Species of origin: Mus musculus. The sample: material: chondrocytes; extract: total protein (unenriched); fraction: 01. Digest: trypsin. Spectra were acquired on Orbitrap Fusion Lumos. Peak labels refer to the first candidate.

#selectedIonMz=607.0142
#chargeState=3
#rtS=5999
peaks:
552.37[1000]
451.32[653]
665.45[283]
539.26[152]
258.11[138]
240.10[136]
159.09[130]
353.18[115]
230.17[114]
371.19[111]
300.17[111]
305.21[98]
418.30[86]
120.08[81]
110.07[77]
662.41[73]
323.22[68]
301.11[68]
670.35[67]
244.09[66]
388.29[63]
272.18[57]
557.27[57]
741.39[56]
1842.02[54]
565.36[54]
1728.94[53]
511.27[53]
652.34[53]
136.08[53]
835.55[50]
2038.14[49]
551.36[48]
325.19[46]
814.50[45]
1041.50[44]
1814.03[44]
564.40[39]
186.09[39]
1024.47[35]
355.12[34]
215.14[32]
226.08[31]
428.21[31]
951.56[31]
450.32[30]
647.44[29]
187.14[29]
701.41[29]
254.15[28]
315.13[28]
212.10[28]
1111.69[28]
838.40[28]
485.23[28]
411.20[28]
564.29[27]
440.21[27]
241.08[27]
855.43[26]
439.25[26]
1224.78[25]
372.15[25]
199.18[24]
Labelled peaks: W immonium at 159.09, internal AN at 186.09, internal IT-CO at 187.14, internal IT at 215.14, internal NE-H2O at 226.08, b(2)-H2O at 240.10, b(2)-NH3 at 241.08, internal NE at 244.09, b(2) at 258.11, internal LW-CO at 272.18, internal LW at 300.17, internal NEG at 301.11, tag ion at 305.21, internal ANE at 315.13, b(3)-H2O at 353.18, b(3) at 371.19, internal ANEG at 372.15, internal LANE at 428.21, y(1) at 451.32, b(4)-H2O at 539.26, y(2) at 552.37, b(4) at 557.27, y(3)-H2O at 647.44, b(5)-H2O at 652.34, y(3) at 665.45, b(5) at 670.35, b(6) at 741.39, y(5) at 835.55, b(7)-NH3 at 838.40, b(7) at 855.43, b(9)-NH3 at 1024.47, b(9) at 1041.50
Hits:
* EQLWLANEGLITK[+304.2071], probability 0.99
Formula: C77[13C]7H136N18[15N]2O24; Calculated mass: 1818.0212 Da; Matched intensity: 72%; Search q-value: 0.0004; Protein match: Ras GTPase-activating-like protein IQGAP1 (Iqgap1, Q9JKF1); Residues: 739-751; Organism: Mus musculus